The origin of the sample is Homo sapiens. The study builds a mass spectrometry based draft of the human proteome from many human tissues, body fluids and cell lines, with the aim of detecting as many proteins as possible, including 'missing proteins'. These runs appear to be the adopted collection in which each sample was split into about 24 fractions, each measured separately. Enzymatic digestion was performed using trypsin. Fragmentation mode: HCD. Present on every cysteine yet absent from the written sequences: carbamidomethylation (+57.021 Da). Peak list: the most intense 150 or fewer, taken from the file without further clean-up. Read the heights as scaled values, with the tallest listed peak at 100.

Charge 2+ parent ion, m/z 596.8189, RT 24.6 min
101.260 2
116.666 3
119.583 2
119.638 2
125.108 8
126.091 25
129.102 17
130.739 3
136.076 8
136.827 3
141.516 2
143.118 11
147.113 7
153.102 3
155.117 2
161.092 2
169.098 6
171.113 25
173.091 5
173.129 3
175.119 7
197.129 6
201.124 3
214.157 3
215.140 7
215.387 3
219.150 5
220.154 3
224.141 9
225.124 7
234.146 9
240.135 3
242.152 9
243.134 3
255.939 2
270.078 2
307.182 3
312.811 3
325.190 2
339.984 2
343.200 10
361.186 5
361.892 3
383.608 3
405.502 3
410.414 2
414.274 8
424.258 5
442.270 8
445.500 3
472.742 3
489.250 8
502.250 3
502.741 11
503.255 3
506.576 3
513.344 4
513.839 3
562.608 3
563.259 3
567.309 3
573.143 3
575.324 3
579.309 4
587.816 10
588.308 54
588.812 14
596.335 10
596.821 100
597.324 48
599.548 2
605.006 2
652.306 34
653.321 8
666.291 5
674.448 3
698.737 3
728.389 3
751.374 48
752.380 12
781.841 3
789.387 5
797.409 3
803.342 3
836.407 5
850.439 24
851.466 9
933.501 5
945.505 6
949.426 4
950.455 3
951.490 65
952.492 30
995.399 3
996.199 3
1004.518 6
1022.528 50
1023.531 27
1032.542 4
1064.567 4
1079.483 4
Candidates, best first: {"(ac)-KATVVYQGER": 0.99}
Precursor error: -1.3 ppm; Bond coverage: 8 of 9; Species: Homo sapiens; Measured neutral mass: 1191.623 Da; Order not shown by the fragments: G8-E9
Explained peaks:
136.076 Imm-Y
143.118 a1
171.113 b1
173.091 AT internal
173.129 TV-28 internal
175.119 y1
201.124 TV internal
214.157 a2
224.141 b2-18
225.124 b2-17
242.152 b2
325.190 b3-18
343.200 b3
361.186 y3
414.274 a4
424.258 b4-18
442.270 b4
489.250 y4
503.255 y9-17^2
587.816 parent-18^2
588.308 parent-17^2
588.812 parent-17^2+i
596.821 parent^2
597.324 parent^2+i
652.306 y5
751.374 y6
752.380 y6+i
850.439 y7
951.490 y8
952.492 y8+i
1004.518 y9-18
1022.528 y9
1023.531 y9+i